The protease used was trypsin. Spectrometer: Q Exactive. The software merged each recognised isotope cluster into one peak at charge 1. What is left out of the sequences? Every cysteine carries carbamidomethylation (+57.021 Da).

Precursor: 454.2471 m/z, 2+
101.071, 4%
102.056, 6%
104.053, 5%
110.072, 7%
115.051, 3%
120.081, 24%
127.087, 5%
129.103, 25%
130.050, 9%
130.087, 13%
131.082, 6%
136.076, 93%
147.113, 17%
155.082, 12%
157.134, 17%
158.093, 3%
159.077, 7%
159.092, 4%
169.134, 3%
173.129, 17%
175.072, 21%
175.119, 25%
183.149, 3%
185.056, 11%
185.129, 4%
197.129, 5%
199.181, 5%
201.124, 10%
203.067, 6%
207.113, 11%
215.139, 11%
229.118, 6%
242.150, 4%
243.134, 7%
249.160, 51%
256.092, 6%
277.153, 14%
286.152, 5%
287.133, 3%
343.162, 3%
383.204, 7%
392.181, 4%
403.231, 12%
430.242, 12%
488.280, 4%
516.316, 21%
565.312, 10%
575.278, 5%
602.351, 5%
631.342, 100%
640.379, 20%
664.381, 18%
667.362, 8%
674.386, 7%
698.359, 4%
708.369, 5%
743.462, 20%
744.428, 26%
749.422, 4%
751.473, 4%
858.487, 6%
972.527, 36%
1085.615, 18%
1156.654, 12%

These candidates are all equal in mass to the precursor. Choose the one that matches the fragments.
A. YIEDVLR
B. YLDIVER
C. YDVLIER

The peptide is YLDIVER (B).

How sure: near certain, 99%
Annotation:
E immonium	102.056
Y immonium	136.076
y1-NH3	158.093
y1	175.119
int(LD-CO)	201.124
int(LD)	229.118
a2	249.160
b2	277.153
y2-H2O	286.152
y2-NH3	287.133
b3	392.181
y3	403.231
y4	516.316
y5	631.342
y6	744.428